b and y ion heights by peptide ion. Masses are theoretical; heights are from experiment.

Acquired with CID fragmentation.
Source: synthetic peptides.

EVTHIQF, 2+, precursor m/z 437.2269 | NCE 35
166.086,100 "y1"
229.118,2 "b2"
294.145,8 "y2"
354.687,5 "b6^2+"
407.229,5 "y3"
544.288,3 "y4"
580.309,5 "b5"
645.336,10 "y5"
708.367,30 "b6"

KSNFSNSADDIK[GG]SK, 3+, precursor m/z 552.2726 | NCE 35
216.134,3 "b2"
234.145,17 "y2"
295.187,5 "y4^2+"
330.177,7 "b3"
352.701,8 "y5^2+"
383.180,25 "b7^2+"
410.214,29 "y6^2+"
418.698,9 "b8^2+"
445.733,11 "y7^2+"
476.283,100 "y3"
477.246,28 "b4"
489.249,7 "y8^2+"
533.725,31 "b10^2+"
564.278,7 "b5"
589.367,29 "y4"
590.267,21 "b11^2+"
663.320,3 "y11^2+"
678.321,13 "b6"
704.394,34 "y5"
711.336,17 "b12^2+"
720.342,3 "y12^2+"
754.852,8 "b13^2+"
763.858,31 "y13^2+"
765.353,27 "b7"
819.421,86 "y6"
836.390,13 "b8"
890.458,11 "y7"
951.417,5 "b9"
977.490,2 "y8"
1066.444,18 "b10"
1179.528,5 "b11"

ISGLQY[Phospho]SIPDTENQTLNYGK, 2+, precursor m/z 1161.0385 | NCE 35
481.241,3 "y4"
499.287,1 "b5"
594.325,2 "y5"
695.372,2 "y6"
742.317,4 "b6"
823.431,1 "y7"
829.349,5 "b7"
937.474,4 "y8"
942.433,22 "b8"
1060.980,1 "y18^2+"
1066.516,3 "y9"
1167.564,2 "y10"
1282.591,2 "y11"
1379.644,100 "y12"
1492.728,4 "y13"
1579.760,6 "y14"
1822.790,3 "y15"
1840.836,1 "b16"

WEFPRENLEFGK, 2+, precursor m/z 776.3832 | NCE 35
316.129,16 "b2"
351.203,44 "y3"
418.711,2 "y7^2+"
463.198,6 "b3"
480.245,6 "y4"
496.762,2 "y8^2+"
536.764,4 "b8^2+"
545.288,9 "y9^2+"
593.329,5 "y5"
601.285,2 "b9^2+"
618.822,100 "y10^2+"
674.820,6 "b10^2+"
683.344,7 "y11^2+"
703.330,7 "b11^2+"
707.372,10 "y6"
716.352,4 "b5"
836.415,3 "y7"
845.394,6 "b6"
959.437,6 "b7"
992.516,3 "y8"
1072.521,24 "b8"
1089.569,32 "y9"
1201.564,74 "b9"
1236.637,16 "y10"
1348.632,26 "b10"
1365.680,1 "y11"
1405.654,17 "b11"

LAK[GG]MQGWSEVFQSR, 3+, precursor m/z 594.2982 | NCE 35
185.128,2 "b2"
262.151,12 "y2"
269.143,3 "y4^2+"
318.677,2 "y5^2+"
372.197,4 "b6^2+"
383.198,2 "y6^2+"
390.210,25 "y3"
426.714,8 "y7^2+"
427.266,16 "b3"
465.237,24 "b7^2+"
508.753,8 "b8^2+"
519.754,6 "y8^2+"
537.278,100 "y4"
548.265,8 "y9^2+"
558.307,7 "b4"
573.274,31 "b9^2+"
612.294,3 "y10^2+"
622.808,28 "b10^2+"
636.346,39 "y5"
677.814,9 "y11^2+"
686.365,13 "b5"
696.342,12 "b11^2+"
743.387,4 "b6"
760.372,14 "b12^2+"
765.389,20 "y6"
798.883,21 "y12^2+"
803.888,5 "b13^2+"
834.402,8 "y13^2+"
852.421,31 "y7"
929.466,13 "b7"
1016.498,4 "b8"
1095.522,1 "y9"
1145.541,3 "b9"
1244.609,1 "b10"

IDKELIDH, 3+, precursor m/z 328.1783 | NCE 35
156.077,2 "y1"
229.118,2 "b2"
271.104,4 "y2"
300.174,4 "b5^2+"
313.661,2 "y5^2+"
377.708,8 "y6^2+"
384.188,6 "y3"
414.229,2 "b7^2+"
435.222,100 "y7^2+"
486.256,2 "b4"
497.272,2 "y4"
599.340,1 "b5"
626.314,2 "y5"

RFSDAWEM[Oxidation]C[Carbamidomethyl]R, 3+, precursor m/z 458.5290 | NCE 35
175.119,7 "y1"
196.108,1 "b3^2+"
241.596,6 "y3^2+"
289.140,3 "b5^2+"
304.177,1 "b2"
306.117,27 "y4^2+"
335.150,18 "y2"
382.180,100 "b6^2+"
391.209,4 "b3"
399.157,41 "y5^2+"
434.676,6 "y6^2+"
446.701,84 "b7^2+"
482.185,60 "y3"
492.189,1 "y7^2+"
506.236,10 "b4"
520.219,15 "b8^2+"
535.705,1 "y8^2+"
577.273,73 "b5"
600.234,7 "b9^2+"
611.228,79 "y4"
763.352,27 "b6"
797.307,5 "y5"
892.395,3 "b7"

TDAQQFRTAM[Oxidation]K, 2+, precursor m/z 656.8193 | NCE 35
217.082,2 "b2"
288.119,2 "b3"
294.148,3 "y2"
416.178,2 "b4"
466.233,4 "y4"
474.730,1 "b8^2+"
510.249,1 "b9^2+"
513.263,3 "y8^2+"
544.236,2 "b5"
548.782,100 "y9^2+"
583.767,2 "b10^2+"
606.296,1 "y10^2+"
622.334,6 "y5"
691.305,2 "b6"
769.403,9 "y6"
847.406,5 "b7"
897.461,8 "y7"
948.453,2 "b8"
1019.490,9 "b9"
1025.520,2 "y8"
1166.526,6 "b10"

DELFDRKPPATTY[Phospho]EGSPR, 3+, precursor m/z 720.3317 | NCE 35
245.077,24 "b2"
272.172,15 "y2"
273.138,2 "y5^2+"
358.161,18 "b3"
359.204,7 "y3"
416.225,23 "y4"
445.176,4 "y7^2+"
452.730,1 "b7^2+"
495.700,4 "y8^2+"
501.256,5 "b8^2+"
505.229,11 "b4"
531.219,4 "y9^2+"
545.268,11 "y5"
549.783,6 "b9^2+"
579.745,14 "y10^2+"
585.301,56 "b10^2+"
620.256,39 "b5"
628.271,50 "y11^2+"
635.825,15 "b11^2+"
686.349,10 "b12^2+"
692.319,49 "y12^2+"
770.369,54 "y13^2+"
776.357,12 "b6"
788.297,20 "y6"
807.864,8 "b13^2+"
827.883,5 "y14^2+"
872.385,21 "b14^2+"
889.345,20 "y7"
900.896,33 "b15^2+"
904.452,100 "b7"
944.412,7 "b16^2+"
957.959,10 "y16^2+"
990.393,38 "y8"
992.938,10 "b17^2+"
1001.505,6 "b8"
1022.480,2 "y17^2+"
1061.430,2 "y9"
1158.483,10 "y10"
1169.595,2 "b10"
1255.535,8 "y11"

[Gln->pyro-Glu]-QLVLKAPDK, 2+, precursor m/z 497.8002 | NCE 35
147.113,8 "y1"
215.618,2 "y4^2+"
225.123,3 "b2"
262.140,8 "y2"
279.666,1 "y5^2+"
324.192,40 "b3"
336.208,16 "y6^2+"
359.193,45 "y3"
367.234,2 "b7^2+"
385.742,26 "y7^2+"
430.230,100 "y4"
437.276,15 "b4"
442.284,2 "y8^2+"
558.325,73 "y5"
565.371,7 "b5"
636.408,36 "b6"
671.409,46 "y6"
733.461,4 "b7"
770.477,5 "y7"
848.488,44 "b8"

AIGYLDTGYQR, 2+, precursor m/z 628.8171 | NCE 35
185.128,4 "b2"
242.150,9 "b3"
303.178,11 "y2"
405.213,37 "b4"
426.714,5 "y7^2+"
466.241,14 "y3"
508.246,6 "y8^2+"
518.297,27 "b5"
523.262,29 "y4"
536.757,32 "y9^2+"
593.299,9 "y10^2+"
624.310,16 "y5"
734.372,13 "b7"
739.337,89 "y6"
791.393,6 "b8"
852.421,100 "y7"
954.457,4 "b9"
1015.484,10 "y8"
1072.506,70 "y9"
1082.515,6 "b10"